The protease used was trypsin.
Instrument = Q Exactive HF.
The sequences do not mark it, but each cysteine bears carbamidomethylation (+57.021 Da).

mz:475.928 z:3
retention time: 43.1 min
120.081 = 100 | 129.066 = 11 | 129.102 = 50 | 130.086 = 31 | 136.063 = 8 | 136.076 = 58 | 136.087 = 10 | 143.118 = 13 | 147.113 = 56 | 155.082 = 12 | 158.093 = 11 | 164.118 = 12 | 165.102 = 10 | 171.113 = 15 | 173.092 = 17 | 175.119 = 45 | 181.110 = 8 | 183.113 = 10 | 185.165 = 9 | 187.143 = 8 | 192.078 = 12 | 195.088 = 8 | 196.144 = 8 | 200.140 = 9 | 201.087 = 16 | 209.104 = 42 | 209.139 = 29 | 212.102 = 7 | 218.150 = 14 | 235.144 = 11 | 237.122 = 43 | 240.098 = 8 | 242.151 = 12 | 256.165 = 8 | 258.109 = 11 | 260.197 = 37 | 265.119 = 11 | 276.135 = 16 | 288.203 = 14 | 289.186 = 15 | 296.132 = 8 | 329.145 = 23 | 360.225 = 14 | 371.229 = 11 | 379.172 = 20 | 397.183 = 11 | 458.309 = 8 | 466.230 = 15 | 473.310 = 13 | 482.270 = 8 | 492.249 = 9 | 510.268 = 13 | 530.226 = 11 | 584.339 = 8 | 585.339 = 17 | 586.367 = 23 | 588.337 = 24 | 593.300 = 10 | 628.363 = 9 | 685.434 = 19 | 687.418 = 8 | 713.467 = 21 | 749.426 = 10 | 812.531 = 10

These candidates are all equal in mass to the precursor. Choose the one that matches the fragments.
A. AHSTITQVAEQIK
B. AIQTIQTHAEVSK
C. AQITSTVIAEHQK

AHSTITQVAEQIK, labeled A.

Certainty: secure, 99%
Ions assigned: 129.102 y1-18; 130.086 y1-17; 147.113 y1; 181.110 a2; 209.104 b2; 260.197 y2; 296.132 b3; 329.145 internal AEQ; 371.229 y3-17; 379.172 b4-18; 397.183 b4; 482.270 a5; 510.268 b5; 588.337 y5; 593.300 b6-18